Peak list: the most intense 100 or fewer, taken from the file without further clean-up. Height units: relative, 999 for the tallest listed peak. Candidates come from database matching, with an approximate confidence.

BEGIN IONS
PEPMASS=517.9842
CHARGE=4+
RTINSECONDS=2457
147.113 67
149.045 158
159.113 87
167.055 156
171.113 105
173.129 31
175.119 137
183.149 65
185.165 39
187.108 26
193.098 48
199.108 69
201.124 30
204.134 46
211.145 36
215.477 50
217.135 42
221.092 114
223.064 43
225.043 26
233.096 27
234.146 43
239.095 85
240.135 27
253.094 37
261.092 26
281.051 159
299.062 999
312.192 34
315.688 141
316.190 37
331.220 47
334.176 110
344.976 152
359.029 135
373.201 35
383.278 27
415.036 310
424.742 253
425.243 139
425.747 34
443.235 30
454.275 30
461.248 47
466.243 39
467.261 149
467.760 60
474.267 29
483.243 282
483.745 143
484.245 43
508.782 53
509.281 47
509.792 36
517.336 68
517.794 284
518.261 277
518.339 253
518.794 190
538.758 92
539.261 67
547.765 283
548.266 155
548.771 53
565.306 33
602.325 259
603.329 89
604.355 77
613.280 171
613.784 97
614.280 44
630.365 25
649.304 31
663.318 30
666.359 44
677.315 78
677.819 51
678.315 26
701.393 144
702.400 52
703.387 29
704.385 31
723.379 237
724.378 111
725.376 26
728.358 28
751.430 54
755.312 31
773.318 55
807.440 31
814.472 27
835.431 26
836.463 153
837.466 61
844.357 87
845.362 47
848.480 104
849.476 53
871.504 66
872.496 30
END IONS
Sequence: NFHDTTGAMEGYDAVERR 99%
Intensity explained: 24%
Bond coverage: 9 of 17
From protein: Microtubule-associated protein EB1 (Esi_0107_0056, D7FHD5)
Protein positions: 112-129
Species: Ectocarpus siliculosus
Fragment matches: 175.119 -> y1 | 331.220 -> y2 | 630.365 -> y5 | 315.688 -> y5(2+) | 373.201 -> y6(2+) | 483.243 -> y8(2+) | 547.765 -> y9(2+) | 613.280 -> y10(2+) | 677.315 -> y12(2+) | 773.318 -> b7 | 844.357 -> b8 | 443.235 -> y3-NH3 | 538.758 -> y9-H2O(2+) | 755.312 -> b7-H2O | 316.190 -> y5(2+)+i | 483.745 -> y8(2+)+i | 484.245 -> y8(2+)+2i | 539.261 -> y9-H2O(2+)+i | 548.266 -> y9(2+)+i | 548.771 -> y9(2+)+2i | 613.784 -> y10(2+)+i | 614.280 -> y10(2+)+2i | 677.819 -> y12(2+)+i | 678.315 -> y12(2+)+2i | 845.362 -> b8+i

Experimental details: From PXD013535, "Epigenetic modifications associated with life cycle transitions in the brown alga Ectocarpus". The material is from Ectocarpus siliculosus. The digesting enzyme was trypsin. Run on Q Exactive HF-X, fragmented with HCD.